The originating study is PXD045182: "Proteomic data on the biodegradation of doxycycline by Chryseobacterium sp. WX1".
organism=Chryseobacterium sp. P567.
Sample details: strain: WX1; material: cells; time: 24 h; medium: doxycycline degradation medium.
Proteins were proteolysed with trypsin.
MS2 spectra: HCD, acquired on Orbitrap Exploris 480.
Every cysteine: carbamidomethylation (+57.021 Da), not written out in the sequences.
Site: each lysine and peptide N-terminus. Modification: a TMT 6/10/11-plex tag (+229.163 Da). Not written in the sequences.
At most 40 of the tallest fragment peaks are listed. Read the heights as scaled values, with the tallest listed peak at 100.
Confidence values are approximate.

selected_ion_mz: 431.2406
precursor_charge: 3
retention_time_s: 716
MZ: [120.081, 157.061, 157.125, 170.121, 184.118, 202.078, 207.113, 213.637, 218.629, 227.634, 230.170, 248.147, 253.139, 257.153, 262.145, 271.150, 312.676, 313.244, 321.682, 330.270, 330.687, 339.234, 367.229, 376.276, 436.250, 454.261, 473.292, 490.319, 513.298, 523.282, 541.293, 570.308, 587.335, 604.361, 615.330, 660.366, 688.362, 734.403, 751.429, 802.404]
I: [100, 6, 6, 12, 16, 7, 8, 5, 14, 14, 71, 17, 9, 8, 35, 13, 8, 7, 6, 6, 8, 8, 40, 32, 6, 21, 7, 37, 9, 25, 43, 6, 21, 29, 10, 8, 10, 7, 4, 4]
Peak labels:
| m/z | ion |
|---|---|
| 120.081 | F immonium |
| 184.118 | b1++ |
| 218.629 | b2-H2O++ |
| 227.634 | b2++ |
| 230.170 | whole tag |
| 262.145 | b3-H2O++ |
| 271.150 | b3++ |
| 339.234 | a1 |
| 367.229 | b1 |
| 376.276 | y1 |
| 436.250 | b2-H2O |
| 454.261 | b2 |
| 473.292 | y2-NH3 |
| 490.319 | y2 |
| 513.298 | a3 |
| 523.282 | b3-H2O |
| 541.293 | b3 |
| 587.335 | y3-NH3 |
| 604.361 | y3 |
| 660.366 | a4 |
| 688.362 | b4 |
| 734.403 | y4-NH3 |
| 751.429 | y4 |
| 802.404 | b5 |
Peptide: HSSFNNK
Estimated probability: 90%
Could also be: none
Elemental formula: C51[13C]8H92N14[15N]2O16
Monoisotopic mass: 1290.7086 Da
Source protein: GTP cyclohydrolase 1 type 2 homolog (EU348_08435, A0A411DLH3)
Neutral mass: 1290.700 Da